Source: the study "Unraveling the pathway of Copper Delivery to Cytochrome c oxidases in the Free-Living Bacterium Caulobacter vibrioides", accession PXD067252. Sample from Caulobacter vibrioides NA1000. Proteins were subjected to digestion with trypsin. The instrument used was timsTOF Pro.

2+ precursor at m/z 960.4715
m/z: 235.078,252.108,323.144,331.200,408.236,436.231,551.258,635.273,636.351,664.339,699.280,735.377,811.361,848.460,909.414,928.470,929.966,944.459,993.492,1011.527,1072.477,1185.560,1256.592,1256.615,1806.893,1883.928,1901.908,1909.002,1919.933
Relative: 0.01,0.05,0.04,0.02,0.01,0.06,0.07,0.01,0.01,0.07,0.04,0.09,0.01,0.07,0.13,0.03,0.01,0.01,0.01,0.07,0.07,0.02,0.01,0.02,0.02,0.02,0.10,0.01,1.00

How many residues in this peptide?
17 amino acid residues.

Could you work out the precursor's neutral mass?
Result 1918.928 Da; calc: (m/z − 1.00728) × 2.

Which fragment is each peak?
y6 699.280, y8 909.414, y9 1072.477, y10 1185.560, y11 1256.592, b2 252.108, b3 323.144, b4 436.231, b5 551.258, b6 664.339, b7 735.377, b8 848.460, b9 1011.527, b2-NH3 235.078, a4 408.236, p-CH4SO^2 928.470, p 1919.933

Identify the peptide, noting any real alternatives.
1) NHAIDLALYPLGSC(cam)TM(ox)K, probability 0.99

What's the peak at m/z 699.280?
Peak at m/z 699.280, assigned y6: the last 6 residues (GSCTMK), charge 1+.

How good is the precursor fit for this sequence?
Taking 960.4713 as the calculated m/z, the error equals +0.2 ppm.

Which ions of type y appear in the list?
y6, y8, y9, y10 and y11.

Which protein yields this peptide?
Probable glycine dehydrogenase (decarboxylating) subunit 2 (gcvPB, Q9A354), residues 90 to 106.